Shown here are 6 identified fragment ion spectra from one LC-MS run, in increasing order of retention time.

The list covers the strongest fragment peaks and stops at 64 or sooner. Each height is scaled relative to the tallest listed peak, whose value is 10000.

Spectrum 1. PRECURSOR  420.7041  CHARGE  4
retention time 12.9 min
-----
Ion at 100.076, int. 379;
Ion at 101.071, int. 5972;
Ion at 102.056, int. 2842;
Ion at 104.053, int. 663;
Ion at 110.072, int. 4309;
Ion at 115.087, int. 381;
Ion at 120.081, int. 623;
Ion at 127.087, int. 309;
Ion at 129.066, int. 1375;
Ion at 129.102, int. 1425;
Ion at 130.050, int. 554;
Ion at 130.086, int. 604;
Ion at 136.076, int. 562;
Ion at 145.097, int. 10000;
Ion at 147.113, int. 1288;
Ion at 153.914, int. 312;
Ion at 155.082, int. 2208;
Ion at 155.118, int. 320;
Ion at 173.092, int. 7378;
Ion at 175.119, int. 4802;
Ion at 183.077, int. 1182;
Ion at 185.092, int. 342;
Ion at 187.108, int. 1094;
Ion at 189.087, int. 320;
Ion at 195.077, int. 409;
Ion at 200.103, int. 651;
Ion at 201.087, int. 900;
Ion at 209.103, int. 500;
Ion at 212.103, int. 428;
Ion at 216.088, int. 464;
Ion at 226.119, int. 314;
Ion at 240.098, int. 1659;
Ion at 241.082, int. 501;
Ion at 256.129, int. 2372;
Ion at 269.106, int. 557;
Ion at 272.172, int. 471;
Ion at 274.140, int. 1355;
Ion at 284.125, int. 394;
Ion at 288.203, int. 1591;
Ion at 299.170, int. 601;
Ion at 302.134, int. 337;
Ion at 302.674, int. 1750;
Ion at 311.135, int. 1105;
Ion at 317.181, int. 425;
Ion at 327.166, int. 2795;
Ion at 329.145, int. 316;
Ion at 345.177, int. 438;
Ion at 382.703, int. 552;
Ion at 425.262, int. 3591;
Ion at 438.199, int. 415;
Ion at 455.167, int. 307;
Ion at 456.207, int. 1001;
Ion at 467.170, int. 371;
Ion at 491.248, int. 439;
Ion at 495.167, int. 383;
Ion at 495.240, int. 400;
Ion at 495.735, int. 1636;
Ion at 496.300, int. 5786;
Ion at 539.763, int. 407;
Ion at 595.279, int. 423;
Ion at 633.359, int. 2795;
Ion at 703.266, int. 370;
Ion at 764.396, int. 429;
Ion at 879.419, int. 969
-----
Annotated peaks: a2 = 145.097, b2 = 173.092, imm(Q) = 101.071, y4 = 496.300, y1 = 175.119, imm(H) = 110.072, y3 = 425.262, imm(E) = 102.056, b4-H2O = 327.166, y5 = 633.359, b3-H2O = 256.129, b2-H2O = 155.082, y2 = 288.203, b3 = 274.140, internal AQE-H2O = 311.135, imm(M) = 104.053, internal QA = 200.103, internal MH = 269.106, y6 2+ = 382.703, internal HA = 209.103, b4 = 345.177, y6 = 764.396, y5 2+ = 317.181, internal AQE = 329.145
Best candidate: TATADQAQEMHAHIR (secure)
Modifications: none | Explained intensity: 71% | Stretches of unproven order: T1-A2, D5-E9

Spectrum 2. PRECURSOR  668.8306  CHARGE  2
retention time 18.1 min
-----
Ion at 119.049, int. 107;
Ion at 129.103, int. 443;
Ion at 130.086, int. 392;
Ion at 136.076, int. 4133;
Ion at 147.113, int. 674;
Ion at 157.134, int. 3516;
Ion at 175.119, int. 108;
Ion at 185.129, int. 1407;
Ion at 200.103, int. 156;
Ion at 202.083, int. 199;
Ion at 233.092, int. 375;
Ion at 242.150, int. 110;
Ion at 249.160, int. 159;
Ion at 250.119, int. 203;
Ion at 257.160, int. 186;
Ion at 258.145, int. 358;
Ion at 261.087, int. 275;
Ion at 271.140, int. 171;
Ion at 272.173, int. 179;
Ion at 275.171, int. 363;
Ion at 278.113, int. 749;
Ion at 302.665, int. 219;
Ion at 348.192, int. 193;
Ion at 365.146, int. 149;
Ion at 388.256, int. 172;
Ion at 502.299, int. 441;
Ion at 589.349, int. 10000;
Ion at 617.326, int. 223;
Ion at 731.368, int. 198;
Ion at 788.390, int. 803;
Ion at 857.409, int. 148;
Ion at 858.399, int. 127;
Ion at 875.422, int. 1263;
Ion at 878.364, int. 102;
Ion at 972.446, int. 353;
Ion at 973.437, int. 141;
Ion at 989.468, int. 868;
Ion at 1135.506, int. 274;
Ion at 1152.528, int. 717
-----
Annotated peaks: imm(Y) = 136.076, a2 = 157.134, b2 = 185.129, y8 = 875.422, y9 = 989.468, y7 = 788.390, internal YN = 278.113, y10 = 1152.528, y1 = 147.113, y1-H2O = 129.103, y4 = 502.299, y1-NH3 = 130.086, y2 = 275.171, y2-NH3 = 258.145, y9-NH3 = 972.446, y10-NH3 = 1135.506, y5 = 617.326, internal YN-CO = 250.119, internal NS = 202.083, y6 = 731.368, b3 = 348.192, y2-H2O = 257.160, y3 = 388.256, internal YNS = 365.146, y8-H2O = 857.409, y8-NH3 = 858.399, internal LQ = 242.150
Best candidate: AIYNSGNDNLQK (secure)
Modifications: none | Explained intensity: 61% | Stretches of unproven order: A1-I2

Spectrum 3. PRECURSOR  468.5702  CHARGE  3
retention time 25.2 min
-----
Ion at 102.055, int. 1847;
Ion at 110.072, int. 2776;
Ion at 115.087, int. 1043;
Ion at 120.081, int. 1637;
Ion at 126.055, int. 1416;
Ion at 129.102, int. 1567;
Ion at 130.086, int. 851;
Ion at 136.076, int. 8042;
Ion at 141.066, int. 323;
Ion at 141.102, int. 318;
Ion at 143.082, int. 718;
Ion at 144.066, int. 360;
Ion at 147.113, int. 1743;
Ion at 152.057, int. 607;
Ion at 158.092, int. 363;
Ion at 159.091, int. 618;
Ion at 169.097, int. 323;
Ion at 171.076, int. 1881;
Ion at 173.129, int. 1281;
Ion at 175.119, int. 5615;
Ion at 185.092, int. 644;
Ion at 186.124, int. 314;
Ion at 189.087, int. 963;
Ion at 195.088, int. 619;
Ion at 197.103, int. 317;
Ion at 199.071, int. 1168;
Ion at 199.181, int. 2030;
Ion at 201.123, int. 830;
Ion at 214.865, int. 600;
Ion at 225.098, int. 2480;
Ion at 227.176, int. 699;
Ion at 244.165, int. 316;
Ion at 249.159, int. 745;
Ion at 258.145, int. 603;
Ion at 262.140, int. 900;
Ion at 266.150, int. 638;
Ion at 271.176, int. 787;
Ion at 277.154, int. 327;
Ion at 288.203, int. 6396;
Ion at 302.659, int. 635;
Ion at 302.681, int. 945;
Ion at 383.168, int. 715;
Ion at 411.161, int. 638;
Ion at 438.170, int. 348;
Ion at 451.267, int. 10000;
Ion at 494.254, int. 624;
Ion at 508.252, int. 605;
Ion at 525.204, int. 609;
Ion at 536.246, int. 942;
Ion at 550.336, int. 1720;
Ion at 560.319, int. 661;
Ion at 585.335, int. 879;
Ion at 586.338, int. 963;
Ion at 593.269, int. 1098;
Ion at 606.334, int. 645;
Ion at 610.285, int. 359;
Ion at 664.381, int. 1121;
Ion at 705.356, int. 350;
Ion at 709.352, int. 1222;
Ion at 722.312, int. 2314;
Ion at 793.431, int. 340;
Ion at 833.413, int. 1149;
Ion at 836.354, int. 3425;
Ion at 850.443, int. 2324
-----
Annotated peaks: y3 = 451.267, imm(Y) = 136.076, y2 = 288.203, y1 = 175.119, b8-H2O = 836.354, imm(H) = 110.072, internal SH = 225.098, y7 = 850.443, b7-H2O = 722.312, a1 = 102.055, y4 = 550.336, internal SL-CO = 173.129, b2-H2O = 199.071, y7-NH3 = 833.413, y5 = 664.381, b6-H2O = 593.269, a2 = 189.087, b5-H2O = 536.246, internal SL = 201.123, y2-NH3 = 271.176, internal YL-CO = 249.159, internal SHGE = 411.161, y8 2+ = 494.254, internal HG = 195.088, y1-NH3 = 158.092, internal HGEN = 438.170, internal YL = 277.154, internal SH-CO = 197.103
Best candidate: ESLSHGENVYLR (secure)
Modifications: none | Explained intensity: 67% | Stretches of unproven order: E1-S4, G6-E7

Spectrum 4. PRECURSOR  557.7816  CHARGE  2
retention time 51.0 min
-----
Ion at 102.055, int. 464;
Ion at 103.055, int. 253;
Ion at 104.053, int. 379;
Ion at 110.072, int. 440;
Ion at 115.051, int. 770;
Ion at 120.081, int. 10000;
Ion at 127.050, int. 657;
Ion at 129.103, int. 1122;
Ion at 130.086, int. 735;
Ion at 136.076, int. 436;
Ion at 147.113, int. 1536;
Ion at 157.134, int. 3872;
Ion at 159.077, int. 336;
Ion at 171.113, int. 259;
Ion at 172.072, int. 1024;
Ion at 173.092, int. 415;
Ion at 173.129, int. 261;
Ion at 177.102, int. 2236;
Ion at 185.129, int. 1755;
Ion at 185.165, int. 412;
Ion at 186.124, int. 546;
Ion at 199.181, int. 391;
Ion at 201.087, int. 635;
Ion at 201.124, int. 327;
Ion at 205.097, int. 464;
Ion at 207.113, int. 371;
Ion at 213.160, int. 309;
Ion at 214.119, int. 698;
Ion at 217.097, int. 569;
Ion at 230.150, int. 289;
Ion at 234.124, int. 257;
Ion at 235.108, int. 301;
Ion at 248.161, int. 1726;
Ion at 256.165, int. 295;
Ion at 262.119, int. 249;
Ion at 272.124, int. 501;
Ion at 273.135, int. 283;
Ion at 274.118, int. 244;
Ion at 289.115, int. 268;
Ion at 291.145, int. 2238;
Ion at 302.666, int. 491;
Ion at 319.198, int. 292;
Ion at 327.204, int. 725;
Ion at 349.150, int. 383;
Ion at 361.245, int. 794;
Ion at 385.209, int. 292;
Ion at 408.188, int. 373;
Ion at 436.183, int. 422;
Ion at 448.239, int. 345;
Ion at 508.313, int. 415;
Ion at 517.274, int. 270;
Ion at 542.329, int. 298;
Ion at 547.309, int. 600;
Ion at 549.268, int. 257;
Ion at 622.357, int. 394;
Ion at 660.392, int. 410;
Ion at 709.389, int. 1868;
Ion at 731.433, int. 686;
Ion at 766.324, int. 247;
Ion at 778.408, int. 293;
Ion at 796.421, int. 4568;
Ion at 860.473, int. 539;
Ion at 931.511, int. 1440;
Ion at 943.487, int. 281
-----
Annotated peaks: imm(F) = 120.081, y7 = 796.421, internal GF-CO = 177.102, y6 = 709.389, y2 = 248.161, y1 = 147.113, y1-H2O = 129.103, b3 = 172.072, y3 = 361.245, b2 = 115.051, y1-NH3 = 130.086, internal FS-H2O = 217.097, internal GF = 205.097, internal FSSN = 436.183, y4 = 508.313, y5 = 622.357, internal SNF = 349.150, internal FS-CO = 207.113, internal FS = 235.108, y7-H2O = 778.408, y2-H2O = 230.150, y8 = 943.487, internal SSN = 289.115, precursor-NH3 2+ = 549.268, internal NF-CO = 234.124, internal NF = 262.119
Best candidate: GGGFSSNFLTK (secure)
Modifications: none | Explained intensity: 57% | Stretches of unproven order: none

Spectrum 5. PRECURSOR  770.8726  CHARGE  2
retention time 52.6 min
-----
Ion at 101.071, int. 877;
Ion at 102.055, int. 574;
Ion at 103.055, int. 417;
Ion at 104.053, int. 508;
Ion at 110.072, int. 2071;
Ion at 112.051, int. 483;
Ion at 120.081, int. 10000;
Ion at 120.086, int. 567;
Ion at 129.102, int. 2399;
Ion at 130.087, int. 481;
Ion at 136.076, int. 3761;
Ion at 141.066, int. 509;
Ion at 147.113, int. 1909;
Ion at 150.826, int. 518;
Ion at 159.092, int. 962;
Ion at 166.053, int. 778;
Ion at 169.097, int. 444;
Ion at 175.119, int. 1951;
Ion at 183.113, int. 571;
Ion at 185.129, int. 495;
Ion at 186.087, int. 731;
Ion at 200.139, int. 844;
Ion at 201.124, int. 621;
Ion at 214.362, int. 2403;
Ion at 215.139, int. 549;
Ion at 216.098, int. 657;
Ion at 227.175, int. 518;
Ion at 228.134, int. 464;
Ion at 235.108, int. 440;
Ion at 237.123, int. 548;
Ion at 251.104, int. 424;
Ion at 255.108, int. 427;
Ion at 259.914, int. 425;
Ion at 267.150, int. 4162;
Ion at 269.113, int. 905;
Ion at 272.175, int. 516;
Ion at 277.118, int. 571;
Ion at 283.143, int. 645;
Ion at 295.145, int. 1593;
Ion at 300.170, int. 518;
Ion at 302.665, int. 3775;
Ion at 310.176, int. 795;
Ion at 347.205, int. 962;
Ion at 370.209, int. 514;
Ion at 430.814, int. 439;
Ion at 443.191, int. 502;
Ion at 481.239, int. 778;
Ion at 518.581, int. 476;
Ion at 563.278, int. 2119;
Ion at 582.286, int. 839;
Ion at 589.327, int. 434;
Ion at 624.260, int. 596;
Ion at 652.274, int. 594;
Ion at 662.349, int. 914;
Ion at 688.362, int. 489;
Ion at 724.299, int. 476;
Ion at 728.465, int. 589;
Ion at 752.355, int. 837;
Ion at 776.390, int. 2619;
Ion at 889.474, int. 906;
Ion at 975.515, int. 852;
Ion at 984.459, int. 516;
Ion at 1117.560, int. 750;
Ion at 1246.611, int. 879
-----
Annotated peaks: imm(F) = 120.081, a2 = 267.150, y7 = 776.390, y5 = 563.278, y1 = 175.119, b2 = 295.145, y3 = 347.205, y6 = 662.349, y8 = 889.474, y11 = 1246.611, y10 = 1117.560, b5 = 652.274, imm(E) = 102.055
Best candidate: FFENNLNVSETAR (secure)
Modifications: none | Explained intensity: 40% | Stretches of unproven order: S9-E10, T11-A12

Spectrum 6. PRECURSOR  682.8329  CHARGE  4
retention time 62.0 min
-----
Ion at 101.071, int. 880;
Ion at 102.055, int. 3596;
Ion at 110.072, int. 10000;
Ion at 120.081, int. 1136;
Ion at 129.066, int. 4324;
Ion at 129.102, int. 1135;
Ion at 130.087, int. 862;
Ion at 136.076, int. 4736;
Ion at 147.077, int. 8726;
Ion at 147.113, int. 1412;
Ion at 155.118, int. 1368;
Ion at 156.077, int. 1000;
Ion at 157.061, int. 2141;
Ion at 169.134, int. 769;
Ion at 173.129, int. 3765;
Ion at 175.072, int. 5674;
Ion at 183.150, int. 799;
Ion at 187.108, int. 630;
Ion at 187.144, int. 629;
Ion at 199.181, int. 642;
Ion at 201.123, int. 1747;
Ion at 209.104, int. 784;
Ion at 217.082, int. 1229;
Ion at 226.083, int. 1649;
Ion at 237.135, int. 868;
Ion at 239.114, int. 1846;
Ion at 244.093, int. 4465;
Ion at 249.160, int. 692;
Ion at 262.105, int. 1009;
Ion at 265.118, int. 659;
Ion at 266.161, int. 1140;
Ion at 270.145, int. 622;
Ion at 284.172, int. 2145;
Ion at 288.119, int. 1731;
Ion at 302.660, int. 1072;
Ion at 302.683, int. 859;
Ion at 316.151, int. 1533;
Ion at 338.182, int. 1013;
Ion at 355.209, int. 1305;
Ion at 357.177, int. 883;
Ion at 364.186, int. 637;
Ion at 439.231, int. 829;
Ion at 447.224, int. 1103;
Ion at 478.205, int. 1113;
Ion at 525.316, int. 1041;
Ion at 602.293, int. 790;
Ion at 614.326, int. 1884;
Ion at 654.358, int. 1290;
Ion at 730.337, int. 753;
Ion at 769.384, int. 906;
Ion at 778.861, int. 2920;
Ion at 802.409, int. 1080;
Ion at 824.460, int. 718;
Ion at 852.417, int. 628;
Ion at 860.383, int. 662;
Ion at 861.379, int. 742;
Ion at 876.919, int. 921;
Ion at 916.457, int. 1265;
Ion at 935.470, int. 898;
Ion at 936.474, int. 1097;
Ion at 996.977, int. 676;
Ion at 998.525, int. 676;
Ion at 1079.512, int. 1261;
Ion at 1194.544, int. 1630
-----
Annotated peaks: imm(H) = 110.072, a2 = 147.077, b2 = 175.072, imm(Y) = 136.076, b3-H2O = 244.093, internal AG = 129.066, internal SL-CO = 173.129, imm(E) = 102.055, y14 2+ = 778.861, y2 = 284.172, b2-H2O = 157.061, internal HT = 239.114, internal SL = 201.123, y10 = 1194.544, y1 = 147.113, y3 = 355.209, y6 = 654.358, y8 = 916.457, y9 = 1079.512, y2-H2O = 266.161, imm(F) = 120.081, y1-H2O = 129.102, internal PAGHD = 478.205, y5 = 525.316, y3-NH3 = 338.182, b3 = 262.105, y16 2+ = 876.919, y7 = 769.384, b4-H2O = 357.177, internal AG-CO = 101.071, internal VH = 237.135, y1-NH3 = 130.087, internal TVHT = 439.231, internal AH = 209.104, y13 2+ = 730.337, internal YT = 265.118, internal SLY = 364.186
Best candidate: SSSLYTVHTPVPAGHDYFDEGLAHK (secure)
Modifications: none | Explained intensity: 76% | Stretches of unproven order: L4-T9, P10-V11, A13-H15, G21-L22

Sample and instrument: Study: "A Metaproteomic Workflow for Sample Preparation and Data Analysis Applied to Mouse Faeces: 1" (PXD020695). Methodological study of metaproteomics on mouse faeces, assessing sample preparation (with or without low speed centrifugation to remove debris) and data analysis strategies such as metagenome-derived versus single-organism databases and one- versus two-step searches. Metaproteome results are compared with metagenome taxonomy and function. Recorded for this sample: organism: mouse gut metagenome; material: faeces. Digestion was done with trypsin. Mass spectrometer Q Exactive HF, fragmentation HCD.